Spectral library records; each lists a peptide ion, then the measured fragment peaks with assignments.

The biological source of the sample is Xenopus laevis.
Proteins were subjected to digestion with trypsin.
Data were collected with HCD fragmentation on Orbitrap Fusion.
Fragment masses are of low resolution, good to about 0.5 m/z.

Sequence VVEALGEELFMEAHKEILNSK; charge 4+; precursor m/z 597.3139
129.12 22 y1-H2O
143.14 55
155.08 18
171.08 98 a2
187.10 24
199.13 29 b2
201.12 100
226.16 17
229.05 26
234.20 20 y2
300.14 17 a3
316.12 17
348.09 26 y3
399.13 14 b4
484.75 17 y8++
494.84 20
574.33 14 y5
585.48 19
636.50 41
650.48 41 y11++
651.35 15
703.37 22 y6
705.24 14
724.05 79 y12++
724.83 28
757.02 15
780.55 39 y13++
845.17 35 y14++
861.74 24
866.03 14
917.54 16
930.24 22
938.18 51 y16++
938.97 49
988.38 32
989.48 16
1046.40 17
1047.78 14
1080.31 28
1271.61 24
Posterior probability: 0.99

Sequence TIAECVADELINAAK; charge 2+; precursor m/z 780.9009
129.14 5 y1-H2O
147.09 6 y1
173.03 6
187.16 100 a2
188.13 7
199.13 5
201.05 16 y2-NH3
215.11 42 b2
218.10 5 y2
286.13 17 b3
289.24 5 y3
304.06 15
375.14 6
403.19 21 y4
404.10 5 y4 isotope
429.16 5
500.14 5 b5-H2O
516.25 10 y5
518.20 6 b5
571.15 5
599.21 5 b6-H2O
629.32 8 y6
631.27 5
641.02 7
758.43 8 y7
759.47 5 y7 isotope
796.35 6
831.35 4
873.39 19 y8
874.33 10 y8 isotope
944.44 36 y9
945.43 19 y9 isotope
1043.50 15 y10
1044.58 10 y10 isotope
1146.49 21 y11
1147.45 15 y11 isotope
1275.58 11 y12
1276.56 10 y12 isotope
1346.63 27 y13
1347.60 27 y13 isotope
Posterior probability: 0.99